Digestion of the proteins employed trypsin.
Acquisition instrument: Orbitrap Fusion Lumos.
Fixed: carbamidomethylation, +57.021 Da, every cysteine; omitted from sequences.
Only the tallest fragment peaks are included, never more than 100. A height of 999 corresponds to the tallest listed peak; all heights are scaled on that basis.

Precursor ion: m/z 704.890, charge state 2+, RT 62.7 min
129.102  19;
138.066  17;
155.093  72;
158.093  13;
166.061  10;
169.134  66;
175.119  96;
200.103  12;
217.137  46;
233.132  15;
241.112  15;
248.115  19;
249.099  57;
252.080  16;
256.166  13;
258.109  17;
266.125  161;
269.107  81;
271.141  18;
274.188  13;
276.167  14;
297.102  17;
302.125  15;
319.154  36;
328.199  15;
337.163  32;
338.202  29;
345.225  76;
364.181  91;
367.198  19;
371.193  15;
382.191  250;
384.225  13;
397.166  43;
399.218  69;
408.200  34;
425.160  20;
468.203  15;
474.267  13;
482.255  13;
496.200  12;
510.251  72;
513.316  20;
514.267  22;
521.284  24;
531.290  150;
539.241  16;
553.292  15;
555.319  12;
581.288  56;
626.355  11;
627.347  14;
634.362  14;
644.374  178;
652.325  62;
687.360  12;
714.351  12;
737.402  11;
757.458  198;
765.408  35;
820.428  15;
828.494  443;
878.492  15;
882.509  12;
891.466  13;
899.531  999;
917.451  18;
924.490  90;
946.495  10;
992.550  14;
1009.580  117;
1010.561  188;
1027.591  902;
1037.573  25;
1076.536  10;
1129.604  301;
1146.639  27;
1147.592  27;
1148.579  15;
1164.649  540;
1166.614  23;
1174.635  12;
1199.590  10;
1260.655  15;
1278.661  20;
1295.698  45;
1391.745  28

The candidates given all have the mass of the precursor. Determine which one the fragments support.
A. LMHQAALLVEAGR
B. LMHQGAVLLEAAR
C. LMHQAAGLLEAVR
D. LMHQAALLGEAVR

Answer: D
Count of matched b and y ions: 15 for A, 7 for B, 14 for C and 18 for D.

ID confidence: 99%
Explained peaks:
y1-NH3+	158.093
y1+	175.119
internal QA	200.103
a2+	217.137
internal MH-CO	241.112
internal AAL	256.166
internal GEA	258.109
internal HQ	266.125
internal MH	269.107
internal QAA	271.141
y2+	274.188
y3-NH3+	328.199
internal HQA	337.163
y3+	345.225
b3-H2O+	364.181
internal LGEA	371.193
b3+	382.191
internal QAAL	384.225
internal MHQ	397.166
internal HQAA	408.200
internal MHQA	468.203
y4+	474.267
a4+	482.255
b4+	510.251
y5-NH3+	514.267
y5+	531.290
a5+	553.292
b5+	581.288
y6-NH3+	627.347
y6+	644.374
b6+	652.325
y7+	757.458
b7+	765.408
y8+	828.494
b8+	878.492
y9-NH3+	882.509
y9+	899.531
y10-H2O+	1009.580
y10-NH3+	1010.561
y10+	1027.591
y11-H2O+	1146.639
y11+	1164.649
y12-NH3+	1278.661
y12+	1295.698